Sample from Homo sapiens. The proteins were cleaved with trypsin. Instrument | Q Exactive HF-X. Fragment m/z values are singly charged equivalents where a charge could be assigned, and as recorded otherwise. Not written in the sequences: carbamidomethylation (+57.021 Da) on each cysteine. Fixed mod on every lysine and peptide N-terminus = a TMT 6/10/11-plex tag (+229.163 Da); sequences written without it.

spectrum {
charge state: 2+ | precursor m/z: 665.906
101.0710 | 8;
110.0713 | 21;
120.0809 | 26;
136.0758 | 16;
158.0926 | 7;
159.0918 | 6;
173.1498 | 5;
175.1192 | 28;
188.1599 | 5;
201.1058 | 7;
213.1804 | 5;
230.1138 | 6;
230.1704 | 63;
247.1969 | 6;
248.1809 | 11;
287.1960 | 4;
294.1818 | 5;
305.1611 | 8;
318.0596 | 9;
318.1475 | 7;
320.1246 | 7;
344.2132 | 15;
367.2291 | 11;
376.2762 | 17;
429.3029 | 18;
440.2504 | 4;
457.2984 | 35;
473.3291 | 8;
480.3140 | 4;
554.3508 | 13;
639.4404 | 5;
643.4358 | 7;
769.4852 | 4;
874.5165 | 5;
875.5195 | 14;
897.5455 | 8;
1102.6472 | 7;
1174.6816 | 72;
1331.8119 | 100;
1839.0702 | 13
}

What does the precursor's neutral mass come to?
1329.797 Da, obtained as 2 × (m/z − 1.00728).

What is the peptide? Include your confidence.
GGLPITQLFR (confidence 0.99)

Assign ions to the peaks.
101.0710  imm(Q)
120.0809  imm(F)
158.0926  y1-NH3
175.1192  y1
230.1704  tag ion
287.1960  b1
305.1611  y2-NH3
344.2132  b2
429.3029  a3
440.2504  int. PITQ
457.2984  b3
554.3508  b4
874.5165  y7

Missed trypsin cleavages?
Missed sites: 0.